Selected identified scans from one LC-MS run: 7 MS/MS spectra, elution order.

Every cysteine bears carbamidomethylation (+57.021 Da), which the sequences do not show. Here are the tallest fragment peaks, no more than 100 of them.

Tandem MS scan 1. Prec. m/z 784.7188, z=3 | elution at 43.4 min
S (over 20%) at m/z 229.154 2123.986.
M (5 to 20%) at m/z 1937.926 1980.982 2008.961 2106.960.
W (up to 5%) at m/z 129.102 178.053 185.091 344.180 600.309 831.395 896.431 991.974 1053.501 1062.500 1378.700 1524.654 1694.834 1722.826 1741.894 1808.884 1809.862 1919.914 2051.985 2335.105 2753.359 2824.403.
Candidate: RSLQDTEEKSRSFSASQADPL - fairly confident, 90%
Molecular formula: C97H158N30O38 | Protein match: Pro-glucagon (GCG, P01275) | Measured neutral mass: 2351.135 Da
Peak annotations: {"229.154": "y2", "344.180": "y3", "600.309": "b5", "1722.826": "b15", "1809.862": "b16", "1937.926": "b17", "2008.961": "b18", "2123.986": "b19", "1062.500": "b19^2+", "896.431": "b16-H2O^2+", "1919.914": "b17-H2O", "2106.960": "b19-NH3", "1053.501": "b19-H2O^2+", "1694.834": "a15"}

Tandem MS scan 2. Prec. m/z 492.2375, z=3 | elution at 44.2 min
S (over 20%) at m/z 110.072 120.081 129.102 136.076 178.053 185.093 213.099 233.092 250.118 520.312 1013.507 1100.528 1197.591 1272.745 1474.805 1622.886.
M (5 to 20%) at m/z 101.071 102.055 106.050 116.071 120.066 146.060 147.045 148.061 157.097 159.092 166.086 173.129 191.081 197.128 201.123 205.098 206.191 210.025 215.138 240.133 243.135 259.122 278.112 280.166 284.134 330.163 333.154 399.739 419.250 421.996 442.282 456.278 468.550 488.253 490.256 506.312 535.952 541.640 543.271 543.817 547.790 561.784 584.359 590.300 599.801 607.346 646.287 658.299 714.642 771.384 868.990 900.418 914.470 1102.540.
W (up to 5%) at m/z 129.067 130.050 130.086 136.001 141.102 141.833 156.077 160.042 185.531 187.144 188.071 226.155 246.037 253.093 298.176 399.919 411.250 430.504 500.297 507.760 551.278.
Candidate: NYPSLELDKMAHG - confident, 99%
Molecular formula: C64H99N17O21S | Protein match: Secretogranin-1 (CHGB, P05060) | Measured neutral mass: 1473.691 Da
Peak annotations: {"213.099": "y2", "284.134": "y3", "543.271": "y5", "658.299": "y6", "771.384": "y7", "900.418": "y8", "1013.507": "y9", "1100.528": "y10", "1197.591": "y11", "278.112": "b2", "590.300": "y11-H2O^2+", "250.118": "a2", "280.166": "internal PSL-H2O", "298.176": "internal PSL", "330.163": "internal SLE", "488.253": "internal LDKM", "102.055": "immonium E", "110.072": "immonium H", "136.076": "immonium Y"}

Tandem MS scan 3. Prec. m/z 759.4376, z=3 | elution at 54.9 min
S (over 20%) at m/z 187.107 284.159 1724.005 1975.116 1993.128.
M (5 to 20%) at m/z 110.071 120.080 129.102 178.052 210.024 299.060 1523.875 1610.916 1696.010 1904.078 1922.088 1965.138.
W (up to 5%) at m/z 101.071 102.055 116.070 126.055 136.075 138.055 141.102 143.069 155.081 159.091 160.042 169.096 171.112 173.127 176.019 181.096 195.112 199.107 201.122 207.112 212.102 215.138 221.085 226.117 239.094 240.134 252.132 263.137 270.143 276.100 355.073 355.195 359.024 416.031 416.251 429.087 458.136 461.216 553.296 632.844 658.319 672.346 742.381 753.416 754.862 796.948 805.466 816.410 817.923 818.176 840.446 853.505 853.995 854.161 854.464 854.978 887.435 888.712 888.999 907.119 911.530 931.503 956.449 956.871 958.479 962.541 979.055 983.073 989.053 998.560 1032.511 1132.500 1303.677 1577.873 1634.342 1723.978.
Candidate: KLSSPAVINSRVSAISLPTAPPA - fairly confident, 90%
Molecular formula: C101H174N28O31 | Protein match: Trypsin-2 (PRSS2, P07478) | Measured neutral mass: 2275.291 Da
Peak annotations: {"187.107": "y2", "284.159": "y3", "355.195": "y4", "553.296": "y6", "753.416": "y8", "416.251": "b4", "1523.875": "b15", "1610.916": "b16", "1724.005": "b17", "1922.088": "b19", "1993.128": "b20", "169.096": "y2-H2O", "796.948": "b16-H2O^2+", "853.505": "b17-H2O^2+", "853.995": "b17-NH3^2+", "1904.078": "b19-H2O", "1975.116": "b20-H2O", "1696.010": "a17", "1965.138": "a20", "171.112": "internal AV", "173.127": "internal LS-CO", "181.096": "internal PT-H2O", "195.112": "internal PP", "199.107": "internal PT", "201.122": "internal LS", "252.132": "internal PTA-H2O", "270.143": "internal PTA"}

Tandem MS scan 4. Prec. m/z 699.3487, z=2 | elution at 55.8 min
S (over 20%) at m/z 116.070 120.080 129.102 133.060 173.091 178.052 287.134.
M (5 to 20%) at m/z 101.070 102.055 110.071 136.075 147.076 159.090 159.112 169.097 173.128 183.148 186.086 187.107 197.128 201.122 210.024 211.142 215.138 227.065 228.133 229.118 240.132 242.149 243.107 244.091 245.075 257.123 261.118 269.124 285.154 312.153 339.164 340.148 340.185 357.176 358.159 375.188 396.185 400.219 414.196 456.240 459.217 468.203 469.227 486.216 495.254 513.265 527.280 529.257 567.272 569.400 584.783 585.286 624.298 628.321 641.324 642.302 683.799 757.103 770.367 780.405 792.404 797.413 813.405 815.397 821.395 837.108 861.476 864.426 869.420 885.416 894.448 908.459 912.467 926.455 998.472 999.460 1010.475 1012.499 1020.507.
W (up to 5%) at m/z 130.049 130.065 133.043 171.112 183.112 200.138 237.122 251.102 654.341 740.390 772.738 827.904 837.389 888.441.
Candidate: EDLQVGQVELGGGP - confident, 99%
Molecular formula: C59H96N16O23 | Protein match: Insulin (INS, P01308) | Measured neutral mass: 1396.683 Da
Peak annotations: {"116.070": "y1", "173.091": "y2", "287.134": "y4", "400.219": "y5", "529.257": "y6", "628.321": "y7", "813.405": "y9", "912.467": "y10", "245.075": "b2", "358.159": "b3", "486.216": "b4", "585.286": "b5", "642.302": "b6", "770.367": "b7", "869.420": "b8", "998.472": "b9", "269.124": "y4-H2O", "894.448": "y10-H2O", "227.065": "b2-H2O", "340.148": "b3-H2O", "468.203": "b4-H2O", "567.272": "b5-H2O", "624.298": "b6-H2O", "102.055": "a1", "228.133": "internal LGG", "285.154": "internal QVG", "357.176": "internal DLQ", "414.196": "internal GQVE", "456.240": "internal DLQV", "101.070": "immonium Q"}

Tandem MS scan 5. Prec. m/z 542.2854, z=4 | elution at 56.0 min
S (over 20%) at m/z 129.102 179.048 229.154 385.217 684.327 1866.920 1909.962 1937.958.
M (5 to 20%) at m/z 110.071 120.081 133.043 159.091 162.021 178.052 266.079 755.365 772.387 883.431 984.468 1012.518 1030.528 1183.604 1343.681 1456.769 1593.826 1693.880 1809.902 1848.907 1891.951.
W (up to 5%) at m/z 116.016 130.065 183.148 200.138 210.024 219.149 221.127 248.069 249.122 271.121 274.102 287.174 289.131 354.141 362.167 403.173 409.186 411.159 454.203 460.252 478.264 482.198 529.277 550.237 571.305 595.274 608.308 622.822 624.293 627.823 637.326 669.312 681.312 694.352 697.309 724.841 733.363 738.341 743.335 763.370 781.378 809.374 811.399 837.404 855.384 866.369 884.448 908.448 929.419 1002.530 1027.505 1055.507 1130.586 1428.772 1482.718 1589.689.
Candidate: RLDPSDAKFVDVIHTDGAPI - confident, 99%
Molecular formula: C96H152N26O31 | Protein match: Pancreatic triacylglycerol lipase (PNLIP, P16233) | Measured neutral mass: 2165.112 Da
Peak annotations: {"229.154": "y2", "385.217": "b3", "684.327": "b6", "755.365": "b7", "1030.528": "b9", "1343.681": "b12", "1456.769": "b13", "1593.826": "b14", "1809.902": "b16", "1866.920": "b17", "1937.958": "b18", "738.341": "b7-NH3", "1012.518": "b9-H2O", "1848.907": "b17-H2O", "1002.530": "a9", "1428.772": "a13", "1909.962": "a18", "200.138": "internal AK", "274.102": "internal SDA", "354.141": "internal HTD", "362.167": "internal FVD", "411.159": "internal HTDG", "110.071": "immonium H", "120.081": "immonium F"}

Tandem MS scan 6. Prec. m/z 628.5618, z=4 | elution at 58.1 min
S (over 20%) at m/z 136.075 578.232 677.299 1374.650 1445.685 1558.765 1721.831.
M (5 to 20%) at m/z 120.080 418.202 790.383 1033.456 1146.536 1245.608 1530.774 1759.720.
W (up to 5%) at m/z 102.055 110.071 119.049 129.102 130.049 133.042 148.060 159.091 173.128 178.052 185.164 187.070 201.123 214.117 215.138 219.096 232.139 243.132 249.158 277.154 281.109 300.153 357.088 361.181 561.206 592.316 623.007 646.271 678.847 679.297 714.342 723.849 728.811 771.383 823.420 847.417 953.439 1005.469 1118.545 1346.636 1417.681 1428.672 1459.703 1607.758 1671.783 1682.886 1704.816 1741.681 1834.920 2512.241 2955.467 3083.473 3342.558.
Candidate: VNQHLCGSHLVEALYLVCGERG - confident, 99%
Molecular formula: C107H171N33O33S2 | Measured neutral mass: 2510.218 Da
Peak annotations: {"232.139": "y2", "361.181": "y3", "418.202": "y4", "578.232": "y5", "677.299": "y6", "790.383": "y7", "953.439": "y8", "214.117": "b2", "592.316": "b5", "1033.456": "b9", "1146.536": "b10", "1245.608": "b11", "1374.650": "b12", "1445.685": "b13", "1558.765": "b14", "1721.831": "b15", "1834.920": "b16", "561.206": "y5-NH3", "281.109": "y5-NH3^2+", "1428.672": "b13-NH3", "714.342": "b13-H2O^2+", "1704.816": "b15-NH3", "1118.545": "a10", "1530.774": "a14", "187.070": "internal GE", "249.158": "internal LY-CO", "277.154": "internal LY", "300.153": "internal VEA", "102.055": "immonium E", "110.071": "immonium H", "133.042": "immonium C(cam)", "136.075": "immonium Y"}

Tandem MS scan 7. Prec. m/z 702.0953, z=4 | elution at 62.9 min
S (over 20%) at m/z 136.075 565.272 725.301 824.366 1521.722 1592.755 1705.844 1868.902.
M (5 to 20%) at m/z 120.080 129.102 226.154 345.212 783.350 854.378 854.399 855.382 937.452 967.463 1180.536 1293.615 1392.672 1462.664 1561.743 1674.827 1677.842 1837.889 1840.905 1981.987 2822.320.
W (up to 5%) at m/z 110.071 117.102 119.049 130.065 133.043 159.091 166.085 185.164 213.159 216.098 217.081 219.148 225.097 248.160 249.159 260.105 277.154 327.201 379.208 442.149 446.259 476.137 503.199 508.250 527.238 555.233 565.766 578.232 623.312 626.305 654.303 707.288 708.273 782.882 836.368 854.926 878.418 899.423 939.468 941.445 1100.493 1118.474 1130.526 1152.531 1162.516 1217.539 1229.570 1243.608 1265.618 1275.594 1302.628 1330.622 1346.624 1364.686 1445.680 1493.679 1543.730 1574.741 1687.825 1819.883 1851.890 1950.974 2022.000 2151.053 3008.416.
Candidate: FVNQHLCGSHLVEALYLVCGERGF - confident, 99%
Molecular formula: C125H189N35O35S2 | Measured neutral mass: 2804.352 Da
Peak annotations: {"166.085": "y1", "379.208": "y3", "508.250": "y4", "565.272": "y5", "725.301": "y6", "824.366": "y7", "937.452": "y8", "626.305": "b5", "899.423": "b7", "1180.536": "b10", "1293.615": "b11", "1392.672": "b12", "1521.722": "b13", "1592.755": "b14", "1705.844": "b15", "1868.902": "b16", "1981.987": "b17", "707.288": "y6-H2O", "708.273": "y6-NH3", "1162.516": "b10-H2O", "1275.594": "b11-H2O", "1574.741": "b14-H2O", "1687.825": "b15-H2O", "1851.890": "b16-NH3", "219.148": "a2", "1152.531": "a10", "1265.618": "a11", "1364.686": "a12", "1677.842": "a15", "1840.905": "a16", "185.164": "internal LV-CO", "213.159": "internal LV", "225.097": "internal SH", "249.159": "internal LY-CO", "260.105": "internal VC", "277.154": "internal LY", "442.149": "internal CGSH", "503.199": "internal CGER", "110.071": "immonium H", "120.080": "immonium F", "133.043": "immonium C(cam)", "136.075": "immonium Y"}

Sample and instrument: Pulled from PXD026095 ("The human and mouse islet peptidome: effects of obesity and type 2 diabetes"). Organisms in this study: Homo sapiens and Mus musculus. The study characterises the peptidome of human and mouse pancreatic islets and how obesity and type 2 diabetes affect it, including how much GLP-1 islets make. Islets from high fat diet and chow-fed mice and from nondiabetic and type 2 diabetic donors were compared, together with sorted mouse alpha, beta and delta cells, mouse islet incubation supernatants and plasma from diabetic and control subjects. There was no protease digestion in this experiment. The measurements were made on Q Exactive.